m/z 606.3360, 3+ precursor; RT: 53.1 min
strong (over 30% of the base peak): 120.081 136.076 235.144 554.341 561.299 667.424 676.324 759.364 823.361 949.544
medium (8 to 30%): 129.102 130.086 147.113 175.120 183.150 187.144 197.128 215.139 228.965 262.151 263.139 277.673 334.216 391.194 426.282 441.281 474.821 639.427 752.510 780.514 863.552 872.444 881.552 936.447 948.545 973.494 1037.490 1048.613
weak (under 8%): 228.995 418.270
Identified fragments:
175.12	y1 +R
262.15	y2 +S
391.19	y3 +E
561.30	y5 +GL
676.32	y6 +D
823.36	y7 +M[Oxidation]
936.45	y8 +L
1037.49	y9 +T
426.28	b4
554.34	b5 +Q
277.67	b5²⁺
667.42	b6 +L
334.22	b6²⁺
780.51	b7 +L
881.55	b8 +T
441.28	b8²⁺
759.36	y7-CH4SO
872.44	y8-CH4SO
973.49	y9-CH4SO
120.08	b2-NH3²⁺
863.55	b8-H2O
639.43	a6
752.51	a7
187.14	internal LT-CO
197.13	internal LT-H2O
215.14	internal LT
Proposed peptide: RVVAQLLTLM[Oxidation]DGLESR - 0.99
Mods: oxidation on M10
Precursor mass error: -0.8 ppm
Intensity explained: 63%
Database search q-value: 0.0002
Order not fixed by the main ion series: R1-A4, G12-L13

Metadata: Protease for the digest: trypsin. Measured on Orbitrap Exploris 480 (HCD).